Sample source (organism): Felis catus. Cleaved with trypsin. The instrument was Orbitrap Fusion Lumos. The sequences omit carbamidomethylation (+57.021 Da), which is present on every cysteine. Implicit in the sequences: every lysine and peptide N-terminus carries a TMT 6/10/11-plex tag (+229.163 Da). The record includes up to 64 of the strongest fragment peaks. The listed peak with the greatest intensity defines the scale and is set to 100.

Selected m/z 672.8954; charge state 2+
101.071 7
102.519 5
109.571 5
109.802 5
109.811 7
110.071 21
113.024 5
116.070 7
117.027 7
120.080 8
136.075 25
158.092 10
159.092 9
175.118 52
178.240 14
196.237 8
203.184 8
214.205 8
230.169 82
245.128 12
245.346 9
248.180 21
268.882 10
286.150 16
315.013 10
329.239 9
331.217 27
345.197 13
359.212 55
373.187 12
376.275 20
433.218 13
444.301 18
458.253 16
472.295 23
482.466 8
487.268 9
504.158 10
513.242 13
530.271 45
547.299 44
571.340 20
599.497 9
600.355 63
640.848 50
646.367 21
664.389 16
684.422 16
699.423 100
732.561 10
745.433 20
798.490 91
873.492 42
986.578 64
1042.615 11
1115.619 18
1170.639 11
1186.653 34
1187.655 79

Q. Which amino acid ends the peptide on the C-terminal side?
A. Arginine [R].

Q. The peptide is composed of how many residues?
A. A total of 9 residues.

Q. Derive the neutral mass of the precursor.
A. Mass (neutral) 1343.776 Da, computed as (m/z − 1.00728) × 2.

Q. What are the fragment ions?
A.
* 175.12 = y1 +R
* 547.30 = y4 +PFQ
* 646.37 = y5 +V
* 745.43 = y6 +V
* 873.49 = y7 +Q
* 986.58 = y8 +I
* 359.21 = b1 +E
* 472.30 = b2 +I
* 600.36 = b3 +Q
* 699.42 = b4 +V
* 798.49 = b5 +V
* 1042.62 = b7 +PF
* 158.09 = y1-NH3
* 286.15 = y2-NH3
* 433.22 = y3-NH3
* 530.27 = y4-NH3
* 331.22 = a1
* 444.30 = a2
* 245.13 = PF internal
* 373.19 = PFQ internal
* 101.07 = imm Q
* 120.08 = imm F
* 230.17 = tag ion

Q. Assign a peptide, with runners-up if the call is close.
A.
  EIQVVPFQR [0.99]

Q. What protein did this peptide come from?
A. Inositol-1-monophosphatase (IMPA1, A0ABI7W7E2), residues 305 to 313.